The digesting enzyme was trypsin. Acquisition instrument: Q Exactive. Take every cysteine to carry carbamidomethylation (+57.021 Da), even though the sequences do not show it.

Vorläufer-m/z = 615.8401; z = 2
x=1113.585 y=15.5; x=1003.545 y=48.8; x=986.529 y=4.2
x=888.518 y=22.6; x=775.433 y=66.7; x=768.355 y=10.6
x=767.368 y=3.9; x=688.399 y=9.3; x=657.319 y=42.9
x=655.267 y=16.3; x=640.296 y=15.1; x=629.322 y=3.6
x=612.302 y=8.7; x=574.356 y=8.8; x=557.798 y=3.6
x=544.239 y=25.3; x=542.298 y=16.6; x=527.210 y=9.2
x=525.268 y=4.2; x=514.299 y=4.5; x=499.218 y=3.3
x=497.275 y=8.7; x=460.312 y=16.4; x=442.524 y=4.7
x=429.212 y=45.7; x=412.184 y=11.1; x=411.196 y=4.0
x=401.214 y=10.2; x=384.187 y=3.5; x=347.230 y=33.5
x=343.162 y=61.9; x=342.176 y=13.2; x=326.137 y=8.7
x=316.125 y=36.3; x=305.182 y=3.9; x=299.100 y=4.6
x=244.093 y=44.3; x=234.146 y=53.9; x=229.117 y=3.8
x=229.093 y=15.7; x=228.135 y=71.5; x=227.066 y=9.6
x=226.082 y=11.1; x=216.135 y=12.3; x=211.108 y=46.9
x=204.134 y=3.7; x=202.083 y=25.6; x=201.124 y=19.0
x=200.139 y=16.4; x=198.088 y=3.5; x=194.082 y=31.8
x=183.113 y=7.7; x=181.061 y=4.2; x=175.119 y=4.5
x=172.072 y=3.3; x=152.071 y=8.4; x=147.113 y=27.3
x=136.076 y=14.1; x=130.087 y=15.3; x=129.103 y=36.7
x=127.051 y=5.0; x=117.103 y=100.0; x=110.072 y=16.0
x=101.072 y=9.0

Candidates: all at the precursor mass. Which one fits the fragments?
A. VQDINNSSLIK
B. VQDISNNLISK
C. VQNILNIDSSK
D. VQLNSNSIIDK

Which one? B, VQDISNNLISK. The b and y ions that match come to 7 for A, 12 for B, 5 for C and 4 for D.

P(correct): 99%
Peak identities: Q immonium 101.072; y(1)-H2O+ 129.103; y(1)-NH3+ 130.087; y(1)+ 147.113; internal-IS-H2O 183.113; a(2)+ 200.139; internal-IS 201.124; internal-SN 202.083; b(2)-NH3+ 211.108; y(2)-H2O+ 216.135; b(2)+ 228.135; internal-NN 229.093; internal-DI 229.117; y(2)+ 234.146; internal-QD 244.093; internal-SNN 316.125; b(3)-NH3+ 326.137; internal-NNL 342.176; b(3)+ 343.162; y(3)+ 347.230; internal-ISNN 429.212; y(4)+ 460.312; b(5)-H2O+ 525.268; y(10)-NH3++ 557.798; y(5)+ 574.356; b(6)-NH3+ 640.296; b(6)+ 657.319; y(6)+ 688.399; y(7)+ 775.433; y(8)+ 888.518; y(9)+ 1003.545; y(10)-H2O+ 1113.585